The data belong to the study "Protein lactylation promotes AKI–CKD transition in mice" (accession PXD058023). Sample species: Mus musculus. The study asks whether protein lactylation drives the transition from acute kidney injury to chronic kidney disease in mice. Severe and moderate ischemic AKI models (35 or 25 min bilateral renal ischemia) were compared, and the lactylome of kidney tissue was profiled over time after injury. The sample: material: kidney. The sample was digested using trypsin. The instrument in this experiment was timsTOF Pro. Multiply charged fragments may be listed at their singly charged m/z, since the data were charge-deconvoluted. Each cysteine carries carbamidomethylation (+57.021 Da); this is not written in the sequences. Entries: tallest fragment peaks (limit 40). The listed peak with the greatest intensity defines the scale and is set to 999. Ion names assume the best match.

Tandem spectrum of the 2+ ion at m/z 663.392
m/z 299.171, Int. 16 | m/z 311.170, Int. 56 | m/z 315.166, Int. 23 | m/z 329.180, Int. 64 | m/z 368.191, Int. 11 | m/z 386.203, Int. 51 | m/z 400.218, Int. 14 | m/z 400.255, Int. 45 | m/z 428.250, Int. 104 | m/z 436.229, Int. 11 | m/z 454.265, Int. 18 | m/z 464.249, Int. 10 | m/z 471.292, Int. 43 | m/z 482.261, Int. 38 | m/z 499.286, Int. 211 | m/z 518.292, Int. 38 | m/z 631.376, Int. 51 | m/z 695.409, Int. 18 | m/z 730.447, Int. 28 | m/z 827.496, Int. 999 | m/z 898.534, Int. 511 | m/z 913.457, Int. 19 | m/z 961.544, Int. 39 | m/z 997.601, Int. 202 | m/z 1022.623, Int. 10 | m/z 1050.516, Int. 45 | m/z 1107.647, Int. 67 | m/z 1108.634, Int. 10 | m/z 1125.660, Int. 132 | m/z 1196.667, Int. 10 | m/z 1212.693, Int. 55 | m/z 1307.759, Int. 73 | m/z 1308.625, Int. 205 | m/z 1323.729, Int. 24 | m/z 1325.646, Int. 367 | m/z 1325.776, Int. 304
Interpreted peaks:
y3+: 518.292
y4+: 631.376
y5+: 730.447
y6+: 827.496
y7+: 898.534
y8+: 997.601
y9+: 1125.660
y10+: 1212.693
b3+: 329.180
b4+: 428.250
b5+: 499.286
b7+: 695.409
b9+: 1022.623
y9-H2O+: 1107.647
y9-NH3+: 1108.634
b3-H2O+: 311.170
b5-NH3+: 482.261
a4+: 400.255
a5+: 471.292
precursor+: 1325.776
int QVA: 299.171
int SQV: 315.166
int SQVA: 386.203
Putative peptide: LSQVAPVLK[+86.0368]ER [high]
Modifications: hydroxyisobutyrylation on K9
Calculated mass: 1324.7715 Da
Cleavages seen: 9 of 10
Neutral mass: 1324.769 Da